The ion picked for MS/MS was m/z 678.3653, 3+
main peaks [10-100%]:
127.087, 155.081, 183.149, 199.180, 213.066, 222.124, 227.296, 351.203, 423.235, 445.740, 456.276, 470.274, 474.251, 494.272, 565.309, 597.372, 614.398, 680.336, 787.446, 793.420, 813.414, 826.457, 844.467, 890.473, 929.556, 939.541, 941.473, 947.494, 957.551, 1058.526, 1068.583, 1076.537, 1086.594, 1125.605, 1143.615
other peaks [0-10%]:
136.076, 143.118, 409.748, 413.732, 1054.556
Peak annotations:
423.235  y3
494.272  y4
565.309  y5
680.336  y6
793.420  y7
890.473  y8
445.740  y8(2+)
947.494  y9
474.251  y9(2+)
1076.537  y10
597.372  b5
787.446  b6
844.467  b7
957.551  b8
1086.594  b9
1143.615  b10
1058.526  y10-18
826.457  b7-18
413.732  b7-18(2+)
939.541  b8-18
470.274  b8-18(2+)
1068.583  b9-18
1125.605  b10-18
199.180  a2
929.556  a8
127.087  internal-GP-28
155.081  internal-GP
Call: LIRDVW[+3.9949]GIEGPIDAAFTR
Certainty: very likely, 90%
Modifications: oxidation to kynurenine on W6; Formula: C92H145N25O27; Measured neutral mass: 2032.074 Da

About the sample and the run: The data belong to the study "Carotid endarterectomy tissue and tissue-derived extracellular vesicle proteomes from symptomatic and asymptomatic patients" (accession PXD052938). Source organism: Homo sapiens. Proteins were cut into peptides with trypsin. The instrument in this experiment was Orbitrap Exploris 480; ions were fragmented by HCD.